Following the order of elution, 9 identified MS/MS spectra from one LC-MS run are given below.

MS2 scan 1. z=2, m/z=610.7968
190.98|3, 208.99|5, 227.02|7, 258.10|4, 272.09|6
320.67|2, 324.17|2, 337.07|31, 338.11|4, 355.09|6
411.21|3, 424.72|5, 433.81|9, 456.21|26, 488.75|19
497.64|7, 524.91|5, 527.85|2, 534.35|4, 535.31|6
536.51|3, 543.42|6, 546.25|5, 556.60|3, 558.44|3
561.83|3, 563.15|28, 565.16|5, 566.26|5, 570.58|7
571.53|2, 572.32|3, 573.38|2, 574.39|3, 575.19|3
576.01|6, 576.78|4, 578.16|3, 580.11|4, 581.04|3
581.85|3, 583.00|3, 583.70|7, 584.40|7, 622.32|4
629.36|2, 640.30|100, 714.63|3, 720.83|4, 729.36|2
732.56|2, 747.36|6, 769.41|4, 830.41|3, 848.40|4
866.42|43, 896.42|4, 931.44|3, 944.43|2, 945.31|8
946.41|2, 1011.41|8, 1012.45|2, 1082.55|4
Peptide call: EPQPEPSPSPR
Conf.: 99%
Mods: none
Theoretical neutral mass: 1219.5833 Da
Precursor mass error: -3.5 ppm
Bonds covered: 7 of 10
Measured neutral mass: 1219.579 Da
Residues whose order the peaks leave open: P6-S7, P8-S9, P10-R11
Fragment matches: [(640.30, "y6+"), (866.42, "y8+"), (337.07, "b3-H2O+"), (563.15, "b5-H2O+"), (456.21, "y4+"), (488.75, "y9-H2O++"), (433.81, "y8++"), (227.02, "b2+"), (355.09, "b3+"), (747.36, "b7-H2O+"), (272.09, "y2+"), (208.99, "b2-H2O+"), (546.25, "y10++"), (769.41, "y7+"), (622.32, "y6-H2O+"), (848.40, "y8-H2O+"), (931.44, "b9-H2O+"), (320.67, "y6++")]

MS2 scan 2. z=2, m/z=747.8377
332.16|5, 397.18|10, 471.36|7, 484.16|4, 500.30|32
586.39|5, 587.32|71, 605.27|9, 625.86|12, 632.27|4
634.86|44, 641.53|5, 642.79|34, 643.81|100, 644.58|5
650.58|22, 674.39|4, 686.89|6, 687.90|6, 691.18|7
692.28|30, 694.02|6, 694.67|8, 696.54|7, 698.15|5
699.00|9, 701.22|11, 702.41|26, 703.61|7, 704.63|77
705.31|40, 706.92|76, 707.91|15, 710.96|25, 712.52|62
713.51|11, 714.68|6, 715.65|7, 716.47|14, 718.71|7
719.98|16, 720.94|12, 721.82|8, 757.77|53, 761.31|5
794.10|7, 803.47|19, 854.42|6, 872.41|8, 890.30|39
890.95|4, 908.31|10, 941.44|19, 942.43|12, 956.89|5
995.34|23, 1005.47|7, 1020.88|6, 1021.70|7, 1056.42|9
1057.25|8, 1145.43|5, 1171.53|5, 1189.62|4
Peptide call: (-17.03)-QPPPSDSSESPAGQK
Conf.: 99%
Mods: cyclisation to pyroglutamate on the N-terminus
Theoretical neutral mass: 1493.6634 Da
Precursor mass error: -1.7 ppm
Bonds covered: 9 of 14
Measured neutral mass: 1493.661 Da
Residues whose order the peaks leave open: Q1-P2, P4-S5, P11-A12, G13-K15
Fragment matches: [(643.81, "y13++"), (587.32, "y6+"), (890.30, "y9+"), (500.30, "y5+"), (692.28, "b7+"), (995.34, "b10+"), (803.47, "y8+"), (716.47, "y7+"), (908.31, "b9+"), (605.27, "b6+"), (872.41, "y9-H2O+"), (1005.47, "y10+"), (332.16, "y3+"), (1171.53, "y12-H2O+"), (761.31, "b8-H2O+"), (1145.43, "b12-H2O+"), (674.39, "b7-H2O+"), (1189.62, "y12+")]

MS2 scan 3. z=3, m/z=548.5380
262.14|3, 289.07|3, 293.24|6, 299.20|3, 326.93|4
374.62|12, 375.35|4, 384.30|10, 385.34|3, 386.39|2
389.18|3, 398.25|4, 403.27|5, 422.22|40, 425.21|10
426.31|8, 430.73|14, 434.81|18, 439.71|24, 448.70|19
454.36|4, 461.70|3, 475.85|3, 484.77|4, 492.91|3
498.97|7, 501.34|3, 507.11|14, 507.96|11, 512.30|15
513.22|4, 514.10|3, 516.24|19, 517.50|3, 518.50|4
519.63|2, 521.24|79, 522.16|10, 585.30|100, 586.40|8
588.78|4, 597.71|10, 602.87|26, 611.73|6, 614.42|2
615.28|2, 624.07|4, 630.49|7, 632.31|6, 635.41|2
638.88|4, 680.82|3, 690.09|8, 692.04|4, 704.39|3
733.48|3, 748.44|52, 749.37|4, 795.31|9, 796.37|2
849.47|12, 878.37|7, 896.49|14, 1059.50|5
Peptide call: SC(+57.02)HSC(+57.02)YTYYC(+57.02)SR
Conf.: 99%
Mods: carbamidomethylation on C2, carbamidomethylation on C5 and carbamidomethylation on C10
Theoretical neutral mass: 1642.5963 Da
Precursor mass error: -2.5 ppm
Bonds covered: 7 of 11
Measured neutral mass: 1642.592 Da
Residues whose order the peaks leave open: S1-H3, S4-C5, S11-R12
Fragment matches: [(585.30, "y4+"), (521.24, "b8-H2O++"), (748.44, "y5+"), (422.22, "y3+"), (602.87, "b9-H2O++"), (439.71, "b7-H2O++"), (448.70, "b7++"), (507.11, "y7++"), (896.49, "b7+"), (849.47, "y6+"), (425.21, "y6++"), (795.31, "b6+"), (690.09, "y10-H2O++"), (586.40, "y4+ 13C"), (878.37, "b7-H2O+"), (630.49, "y9++"), (293.24, "y4++"), (632.31, "b5+"), (1059.50, "b8+"), (398.25, "b6++"), (749.37, "y5+ 13C"), (262.14, "y2+"), (796.37, "b6+ 13C")]

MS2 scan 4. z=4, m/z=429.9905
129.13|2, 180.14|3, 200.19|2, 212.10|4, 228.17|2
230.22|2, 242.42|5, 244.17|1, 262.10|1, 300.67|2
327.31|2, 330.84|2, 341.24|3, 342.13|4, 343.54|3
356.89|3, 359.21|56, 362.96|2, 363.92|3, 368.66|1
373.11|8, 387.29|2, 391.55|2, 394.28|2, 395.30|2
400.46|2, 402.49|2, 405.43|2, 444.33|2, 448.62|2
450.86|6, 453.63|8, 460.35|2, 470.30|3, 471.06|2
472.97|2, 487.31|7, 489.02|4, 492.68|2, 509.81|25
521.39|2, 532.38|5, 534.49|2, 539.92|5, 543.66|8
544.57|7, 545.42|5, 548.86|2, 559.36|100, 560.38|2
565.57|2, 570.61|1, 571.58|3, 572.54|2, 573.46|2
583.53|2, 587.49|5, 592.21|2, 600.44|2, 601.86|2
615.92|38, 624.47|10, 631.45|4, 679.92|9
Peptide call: RAEPSLHQVVLQPSR
Conf.: 99%
Mods: none
Theoretical neutral mass: 1715.9431 Da
Precursor mass error: -5.9 ppm
Bonds covered: 5 of 14
Measured neutral mass: 1715.933 Da
Residues whose order the peaks leave open: R1-L6, H7-V9, P13-R15
Fragment matches: [(559.36, "b10++"), (359.21, "y3+"), (615.92, "b11++"), (509.81, "b9++"), (679.92, "b12++"), (453.63, "b12+++"), (487.31, "y4+"), (532.38, "y9++"), (600.44, "y5+")]

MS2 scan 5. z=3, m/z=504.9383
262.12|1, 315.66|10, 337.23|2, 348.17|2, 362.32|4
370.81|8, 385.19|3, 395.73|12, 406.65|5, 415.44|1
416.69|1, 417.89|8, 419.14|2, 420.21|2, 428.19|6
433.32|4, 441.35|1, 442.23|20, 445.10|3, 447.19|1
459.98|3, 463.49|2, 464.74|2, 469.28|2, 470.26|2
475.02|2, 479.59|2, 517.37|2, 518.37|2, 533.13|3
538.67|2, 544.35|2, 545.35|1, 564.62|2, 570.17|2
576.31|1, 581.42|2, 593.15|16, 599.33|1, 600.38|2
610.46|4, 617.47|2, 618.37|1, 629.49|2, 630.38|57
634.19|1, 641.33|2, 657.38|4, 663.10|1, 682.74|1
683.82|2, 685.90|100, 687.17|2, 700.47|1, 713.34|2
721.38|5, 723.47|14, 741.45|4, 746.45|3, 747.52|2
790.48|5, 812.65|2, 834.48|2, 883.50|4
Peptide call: AAGGKPAGLC(+57.02)PLC(+57.02)LK
Conf.: 99%
Mods: carbamidomethylation on C10 and carbamidomethylation on C13
Theoretical neutral mass: 1511.7952 Da
Precursor mass error: -1.4 ppm
Bonds covered: 9 of 14
Measured neutral mass: 1511.793 Da
Residues whose order the peaks leave open: G4-K5, P6-G8, P11-L12, C13-L14
Fragment matches: [(685.90, "y13++"), (630.38, "y5+"), (442.23, "b10++"), (723.47, "b9+"), (395.73, "y6++"), (315.66, "y5++"), (721.38, "y14++"), (790.48, "y6+"), (610.46, "b8+"), (657.38, "y12++"), (362.32, "b9++"), (883.50, "b10+"), (385.19, "b5+"), (420.21, "y3+"), (683.82, "b14++")]

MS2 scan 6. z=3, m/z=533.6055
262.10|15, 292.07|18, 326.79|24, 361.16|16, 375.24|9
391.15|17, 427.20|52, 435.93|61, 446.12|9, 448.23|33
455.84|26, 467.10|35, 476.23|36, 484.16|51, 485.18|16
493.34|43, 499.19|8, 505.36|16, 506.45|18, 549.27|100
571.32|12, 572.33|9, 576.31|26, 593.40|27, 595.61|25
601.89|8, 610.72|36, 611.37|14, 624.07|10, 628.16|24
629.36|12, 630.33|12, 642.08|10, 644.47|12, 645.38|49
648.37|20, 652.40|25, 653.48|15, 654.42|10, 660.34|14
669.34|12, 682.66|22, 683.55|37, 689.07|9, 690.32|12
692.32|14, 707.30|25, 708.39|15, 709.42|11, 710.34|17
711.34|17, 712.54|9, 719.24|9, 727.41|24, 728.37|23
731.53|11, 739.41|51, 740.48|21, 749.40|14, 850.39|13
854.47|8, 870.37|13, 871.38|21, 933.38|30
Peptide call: YQVSDGSLTVTSVSR
Conf.: 99%
Mods: none
Theoretical neutral mass: 1597.7948 Da
Precursor mass error: -0.1 ppm
Bonds covered: 8 of 14
Measured neutral mass: 1597.795 Da
Residues whose order the peaks leave open: Y1-Q2, S4-L8, S14-R15
Fragment matches: [(549.27, "y5+"), (610.72, "b12-H2O++"), (476.23, "b9++"), (448.23, "y4+"), (576.31, "b11++ or b5-NH3+"), (648.37, "y6+"), (292.07, "b2+"), (391.15, "b3+"), (361.16, "y3+"), (262.10, "y2+"), (749.40, "y7+"), (850.39, "b8+"), (669.34, "b13++"), (630.33, "y6-H2O+"), (375.24, "y7++")]

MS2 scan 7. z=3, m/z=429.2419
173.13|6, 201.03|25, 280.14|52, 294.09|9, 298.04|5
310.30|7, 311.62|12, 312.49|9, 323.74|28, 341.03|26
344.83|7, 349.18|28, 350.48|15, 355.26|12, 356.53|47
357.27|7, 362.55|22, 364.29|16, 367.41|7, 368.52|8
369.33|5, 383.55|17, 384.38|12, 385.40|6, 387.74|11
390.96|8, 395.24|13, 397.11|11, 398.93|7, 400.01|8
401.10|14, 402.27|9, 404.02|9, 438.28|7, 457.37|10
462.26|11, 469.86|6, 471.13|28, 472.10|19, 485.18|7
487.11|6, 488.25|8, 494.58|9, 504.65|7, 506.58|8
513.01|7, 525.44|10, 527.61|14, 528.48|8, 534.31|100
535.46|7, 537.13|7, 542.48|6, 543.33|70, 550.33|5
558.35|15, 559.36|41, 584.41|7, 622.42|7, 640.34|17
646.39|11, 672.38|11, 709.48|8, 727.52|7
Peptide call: LSPLTQSPLSSR
Conf.: 99%
Mods: none
Theoretical neutral mass: 1284.7038 Da
Precursor mass error: +0.1 ppm
Bonds covered: 7 of 11
Measured neutral mass: 1284.704 Da
Residues whose order the peaks leave open: L1-S2, P3-L4, S10-R12
Fragment matches: [(534.31, "y10-H2O++"), (543.33, "y10++"), (280.14, "b3-H2O+ or y5++"), (559.36, "y5+"), (323.74, "y6++"), (349.18, "y3+"), (201.03, "b2+"), (640.34, "b6+"), (364.29, "b7++"), (355.26, "b7-H2O++"), (462.26, "y4+"), (646.39, "y6+"), (387.74, "y7++"), (727.52, "b7+"), (438.28, "y8++"), (173.13, "a2+")]

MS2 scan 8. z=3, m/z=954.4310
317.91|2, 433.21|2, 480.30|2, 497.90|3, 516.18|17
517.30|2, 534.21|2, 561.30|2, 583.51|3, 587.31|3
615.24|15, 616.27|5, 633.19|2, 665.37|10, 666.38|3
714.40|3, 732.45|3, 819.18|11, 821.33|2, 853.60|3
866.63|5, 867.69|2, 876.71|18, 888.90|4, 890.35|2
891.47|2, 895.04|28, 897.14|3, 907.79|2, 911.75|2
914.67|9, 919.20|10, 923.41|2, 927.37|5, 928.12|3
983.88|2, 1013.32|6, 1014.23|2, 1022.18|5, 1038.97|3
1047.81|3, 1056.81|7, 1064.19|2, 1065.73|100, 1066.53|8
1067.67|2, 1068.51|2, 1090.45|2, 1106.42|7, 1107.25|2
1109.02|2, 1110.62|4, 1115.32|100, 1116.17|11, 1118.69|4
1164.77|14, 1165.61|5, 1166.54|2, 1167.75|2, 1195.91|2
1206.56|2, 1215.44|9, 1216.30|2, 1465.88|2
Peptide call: (-17.03)-QSSM(+15.99)TVVSQYDNLEDYHSLPQHQR
Conf.: 90%
Mods: cyclisation to pyroglutamate on the N-terminus and oxidation on M4
Theoretical neutral mass: 2860.2722 Da
Precursor mass error: -0.4 ppm
Bonds covered: 8 of 23
Measured neutral mass: 2860.271 Da
Residues whose order the peaks leave open: Q1-M4, Q9-Y10, D11-D15, Y16-L19, P20-R24
Fragment matches: [(1115.32, "y18++"), (1065.73, "y17++"), (876.71, "y14++"), (516.18, "b5-H2O+"), (615.24, "b6-H2O+"), (1164.77, "y19++"), (819.18, "y13++ or b8+"), (665.37, "y5+"), (1215.44, "y20++"), (1022.18, "y16++"), (1110.62, "b10+"), (583.51, "y9++"), (732.45, "b7+"), (714.40, "b7-H2O+"), (666.38, "y5+ 13C"), (534.21, "b5+"), (517.30, "b5-H2O+ 13C")]

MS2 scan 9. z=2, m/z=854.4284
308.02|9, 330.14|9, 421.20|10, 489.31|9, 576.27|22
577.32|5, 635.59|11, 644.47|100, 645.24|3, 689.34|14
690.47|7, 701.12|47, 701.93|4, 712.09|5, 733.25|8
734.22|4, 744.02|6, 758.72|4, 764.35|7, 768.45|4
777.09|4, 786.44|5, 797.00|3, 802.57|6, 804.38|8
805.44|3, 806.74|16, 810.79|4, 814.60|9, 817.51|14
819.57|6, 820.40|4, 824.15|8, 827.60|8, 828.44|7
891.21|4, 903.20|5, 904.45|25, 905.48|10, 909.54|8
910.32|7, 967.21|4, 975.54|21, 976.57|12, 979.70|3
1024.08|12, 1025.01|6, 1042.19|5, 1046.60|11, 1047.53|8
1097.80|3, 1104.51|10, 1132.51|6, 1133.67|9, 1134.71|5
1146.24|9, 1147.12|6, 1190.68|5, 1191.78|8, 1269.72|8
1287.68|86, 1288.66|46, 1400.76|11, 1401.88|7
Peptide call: FC(+57.02)LPGSAASQLSGSVAR
Conf.: 99%
Mods: carbamidomethylation on C2
Theoretical neutral mass: 1706.8410 Da
Precursor mass error: +0.7 ppm
Bonds covered: 11 of 16
Measured neutral mass: 1706.842 Da
Residues whose order the peaks leave open: F1-C2, G13-R17
Fragment matches: [(644.47, "y14++"), (1287.68, "y14+"), (701.12, "y15++"), (1288.66, "y14+ 13C"), (904.45, "y9+"), (576.27, "y6+"), (975.54, "y10+"), (689.34, "y7+"), (817.51, "y8+"), (976.57, "y10+ 13C"), (635.59, "y14-H2O++"), (1046.60, "y11+"), (1400.76, "y15+"), (905.48, "y9+ 13C"), (421.20, "b3+"), (308.02, "b2+"), (489.31, "y5+"), (1133.67, "y12+"), (1269.72, "y14-H2O+"), (733.25, "b7+"), (804.38, "b8+"), (1047.53, "y11+ 13C"), (1401.88, "y15+ 13C"), (690.47, "y7+ 13C"), (1132.51, "b11+"), (1190.68, "y13+"), (577.32, "y6+ 13C"), (1134.71, "y12+ 13C"), (786.44, "b8-H2O+"), (734.22, "b7+ 13C"), (805.44, "b8+ 13C")]

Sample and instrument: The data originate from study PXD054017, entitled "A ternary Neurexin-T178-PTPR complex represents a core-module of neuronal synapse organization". Species listed for the study: Mus musculus and Rattus norvegicus. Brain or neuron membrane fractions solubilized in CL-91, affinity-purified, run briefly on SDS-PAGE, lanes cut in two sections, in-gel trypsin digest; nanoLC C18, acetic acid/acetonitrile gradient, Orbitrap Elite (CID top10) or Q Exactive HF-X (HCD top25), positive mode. Experimental condition: material: brain membrane fraction; treatment: affinity purification with anti-NRX1A; method: Orbitrap Elite, CID top10. Protease: trypsin. Fragmentation technique: CID. The fragment scans are low resolution (about ±0.5 m/z).